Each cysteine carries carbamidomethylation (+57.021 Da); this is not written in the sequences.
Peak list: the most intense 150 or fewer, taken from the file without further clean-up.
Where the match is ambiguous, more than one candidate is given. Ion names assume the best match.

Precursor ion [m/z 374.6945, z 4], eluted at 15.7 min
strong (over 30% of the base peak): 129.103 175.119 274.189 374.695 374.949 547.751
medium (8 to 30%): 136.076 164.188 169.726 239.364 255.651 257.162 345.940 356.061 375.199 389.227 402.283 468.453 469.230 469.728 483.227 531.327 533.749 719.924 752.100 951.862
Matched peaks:
m/z 175.119: y1
m/z 274.189: y2
m/z 402.283: y3
m/z 531.327: y4
m/z 345.940: y11++++
m/z 483.227: b8++
m/z 547.751: b9++
m/z 257.162: y2-NH3
m/z 374.695: p++++
m/z 136.076: Imm-Y
m/z 374.949: p++++ isotope
m/z 375.199: p++++ 2nd isotope
Rank 1: DSERRTGYEKVR
Confidence: 0.90
Could also be: none
Mods: none | Calculated mass: 1494.7539 Da | Mass error: -3.3 ppm | Intensity explained: 59% | Organism: Trichoplusia ni | Residues the ladder does not order: S2-Y8

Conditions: Derived from Trichoplusia ni. Experimental condition: strain: High Five cells; material: purified recombinant human UBR4/KCMF1/CALM1 complex with copurified insect proteins; extract: HisTrap affinity and size-exclusion purification. The proteins underwent Asp-N digestion. The mass spectrometer used was Orbitrap Exploris 480, with HCD as the fragmentation method.